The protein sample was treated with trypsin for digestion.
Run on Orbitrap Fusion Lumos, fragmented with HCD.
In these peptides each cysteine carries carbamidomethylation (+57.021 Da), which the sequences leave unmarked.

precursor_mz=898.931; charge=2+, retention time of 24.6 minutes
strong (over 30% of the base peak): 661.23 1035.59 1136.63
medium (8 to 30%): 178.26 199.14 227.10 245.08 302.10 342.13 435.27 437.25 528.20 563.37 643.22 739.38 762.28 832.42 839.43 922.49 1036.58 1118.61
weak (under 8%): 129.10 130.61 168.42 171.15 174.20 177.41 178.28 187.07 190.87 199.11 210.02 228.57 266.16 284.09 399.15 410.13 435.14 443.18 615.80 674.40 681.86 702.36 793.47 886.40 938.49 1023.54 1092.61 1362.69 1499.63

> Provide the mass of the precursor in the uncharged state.
Using (m/z − 1.00728) × 2, the mass is 1795.847 Da.

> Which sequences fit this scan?
VVVHKETEITPEDGED
Posterior probability: 99%

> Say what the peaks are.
[(435.14, "y4"), (661.23, "y6"), (762.28, "y7"), (1499.63, "y13"), (199.14, "b2"), (435.27, "b4"), (563.37, "b5"), (793.47, "b7"), (922.49, "b8"), (1035.59, "b9"), (1136.63, "b10"), (681.86, "b12^2"), (739.38, "b13^2"), (832.42, "b15^2"), (245.08, "y2-H2O"), (302.10, "y3-H2O"), (643.22, "y6-H2O"), (674.40, "b6-H2O"), (1118.61, "b10-H2O"), (171.15, "a2"), (187.07, "internal GE"), (199.11, "internal TP"), (227.10, "internal PE"), (266.16, "internal HK"), (342.13, "internal PED"), (399.15, "internal PEDG"), (443.18, "internal TPED"), (528.20, "internal PEDGE")]

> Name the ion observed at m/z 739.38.
The signal at m/z 739.38 corresponds to b13^2, namely the first 13 residues (VVVHKETEITPED), charge 2+.